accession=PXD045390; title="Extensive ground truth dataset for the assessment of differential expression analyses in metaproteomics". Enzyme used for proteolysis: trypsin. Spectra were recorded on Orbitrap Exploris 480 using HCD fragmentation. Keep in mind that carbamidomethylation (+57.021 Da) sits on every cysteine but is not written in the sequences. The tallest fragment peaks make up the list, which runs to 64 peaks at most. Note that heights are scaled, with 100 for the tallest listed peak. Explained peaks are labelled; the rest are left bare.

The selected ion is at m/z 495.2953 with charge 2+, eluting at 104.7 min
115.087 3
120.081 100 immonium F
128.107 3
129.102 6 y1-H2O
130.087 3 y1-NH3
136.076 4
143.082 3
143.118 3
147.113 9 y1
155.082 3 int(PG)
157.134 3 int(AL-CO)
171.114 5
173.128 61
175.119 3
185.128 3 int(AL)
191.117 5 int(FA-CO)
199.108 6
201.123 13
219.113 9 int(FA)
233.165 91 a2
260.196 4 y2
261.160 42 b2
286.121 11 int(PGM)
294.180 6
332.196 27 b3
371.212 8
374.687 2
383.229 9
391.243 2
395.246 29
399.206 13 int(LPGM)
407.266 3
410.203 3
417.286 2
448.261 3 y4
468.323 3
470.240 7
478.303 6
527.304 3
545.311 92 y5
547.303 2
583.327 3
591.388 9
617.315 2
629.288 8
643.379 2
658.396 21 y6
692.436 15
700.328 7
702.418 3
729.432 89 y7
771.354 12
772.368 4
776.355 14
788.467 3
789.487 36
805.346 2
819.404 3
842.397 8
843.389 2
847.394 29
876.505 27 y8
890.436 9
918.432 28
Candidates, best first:
#1 LFALPGMIK: 0.99
Mods: none; Chemical formula: C48H80N10O10S; Calculated mass: 988.5780 Da; Intensity explained: 59%; Observed mass: 988.576 Da; Residues the ladder does not order: G6-M7
Probable second peptide in the scan: SIPTLAIFK, charge 2, m/z 495.31; its peaks: b2 201.12, y2 294.18, y3 407.27, y4 478.30, y5 591.39, y6 692.44, y7 789.49